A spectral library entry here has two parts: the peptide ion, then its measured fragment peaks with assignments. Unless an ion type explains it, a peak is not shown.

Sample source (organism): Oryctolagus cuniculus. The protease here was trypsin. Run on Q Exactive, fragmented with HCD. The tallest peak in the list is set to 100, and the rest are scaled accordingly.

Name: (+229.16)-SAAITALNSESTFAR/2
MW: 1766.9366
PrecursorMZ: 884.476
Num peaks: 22
120.0808 12 F immonium
175.1189 93 y1
228.1354 9 internal LN
230.1699 96 whole tag
317.2015 36 b1
360.2441 15 a2
376.1967 12 y3-NH3
388.2391 50 b2
431.2814 12 a3
459.2760 100 b3
572.3619 38 b4
581.3018 24 y5
673.4072 37 b5
726.4366 16 b6-H2O
744.4425 27 b6
857.5270 27 b7
875.9653 17 precursor-NH3^2+
911.4160 10 y8
1196.5868 36 y11
1309.6632 20 y12
1380.7102 18 y13
1451.7401 14 y14
How sure: 99%

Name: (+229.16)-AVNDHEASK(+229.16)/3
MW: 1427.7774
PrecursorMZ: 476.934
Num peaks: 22
102.0553 3 E immonium
110.0715 100 H immonium
225.0983 3 internal DH-CO
230.1699 22 whole tag
253.0935 3 internal DH
267.1091 3 internal HE
273.2118 4 a1
301.2077 9 b1
374.6998 3 b5-H2O^2+
376.2749 8 y1
383.7058 8 b5^2+
400.2751 4 b2
400.7263 2 y5^2+
439.2220 2 b6-H2O^2+
448.2274 2 b6^2+
463.3069 13 y2
514.3186 7 b3
534.3439 23 y3
612.3173 2 b4-NH3
629.3446 47 b4
645.3734 2 y4-H2O
663.3859 10 y4
How sure: 99%

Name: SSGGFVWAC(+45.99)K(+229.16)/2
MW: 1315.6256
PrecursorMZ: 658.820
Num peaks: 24
120.0809 100 F immonium
145.0606 5 internal SG
147.0763 9 a2
157.0607 10 b2-H2O
159.0916 23 W immonium
175.0710 8 b2
177.1019 12 internal GF-CO
202.0821 11 internal SGG
205.0969 5 internal GF
214.0820 16 b3-H2O
230.1700 46 whole tag
262.1183 16 internal GGF
271.1033 12 b4-H2O
286.1545 6 internal VW
289.1140 33 b4
349.1499 8 internal SGGF
376.2753 32 y1
408.1876 29 a5
418.1708 14 b5-H2O
436.1814 10 b5
525.2722 61 y2
596.3089 74 y3
782.3882 70 y4
881.4574 14 y5
How sure: 99%

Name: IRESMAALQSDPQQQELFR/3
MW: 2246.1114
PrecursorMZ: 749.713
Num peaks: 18
101.0712 62 Q immonium
158.0918 21 y1-NH3
175.1187 56 y1
226.1181 47 internal PQ
242.1502 16 internal LQ
253.1654 22 b2-NH3
322.1877 24 y2
354.1764 23 internal PQQ
435.2699 20 y3
660.3480 26 a6
688.3410 32 b6
731.3848 31 a7
759.3812 100 b7
820.4307 28 y6
948.4894 21 y7
1045.5470 100 y8
1202.5723 28 b11
1247.5961 21 y10
How sure: 99%